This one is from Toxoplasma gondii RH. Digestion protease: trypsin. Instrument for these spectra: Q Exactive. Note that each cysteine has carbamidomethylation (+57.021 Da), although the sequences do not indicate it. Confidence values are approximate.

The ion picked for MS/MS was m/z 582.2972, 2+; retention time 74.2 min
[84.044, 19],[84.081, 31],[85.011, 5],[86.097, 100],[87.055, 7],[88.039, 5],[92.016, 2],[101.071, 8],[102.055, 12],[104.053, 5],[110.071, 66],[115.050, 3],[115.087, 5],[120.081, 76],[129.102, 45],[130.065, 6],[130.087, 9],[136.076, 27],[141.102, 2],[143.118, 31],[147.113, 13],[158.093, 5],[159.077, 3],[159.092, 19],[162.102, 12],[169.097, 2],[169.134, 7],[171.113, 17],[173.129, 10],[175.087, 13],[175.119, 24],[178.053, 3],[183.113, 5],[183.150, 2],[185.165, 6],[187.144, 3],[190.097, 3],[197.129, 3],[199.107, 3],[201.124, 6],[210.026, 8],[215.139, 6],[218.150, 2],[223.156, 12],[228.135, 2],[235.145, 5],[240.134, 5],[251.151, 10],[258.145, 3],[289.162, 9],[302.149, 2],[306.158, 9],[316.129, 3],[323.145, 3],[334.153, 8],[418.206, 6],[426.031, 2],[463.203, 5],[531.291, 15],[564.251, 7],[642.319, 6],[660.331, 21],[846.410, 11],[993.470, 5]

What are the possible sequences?
AVFWEIENR
How sure: 0.99
Close rivals: n/a

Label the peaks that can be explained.
84.044	Imm-E-H2O
86.097	Imm-L/I
87.055	Imm-N
102.055	Imm-E
120.081	Imm-F
143.118	a2
158.093	y1-NH3
159.092	Imm-W
171.113	b2
175.119	y1
289.162	y2
306.158	int(FW-CO)
316.129	int(WE)
334.153	int(FW)
418.206	y3
531.291	y4
642.319	y5-H2O
660.331	y5
846.410	y6
993.470	y7

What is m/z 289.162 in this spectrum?
m/z 289.162 is due to y2, that is, the last 2 residues (NR), charge 1+.

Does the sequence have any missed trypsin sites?
The peptide contains none.

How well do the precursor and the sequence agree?
By calculation the m/z is 582.2958, which means an error of +2.4 ppm.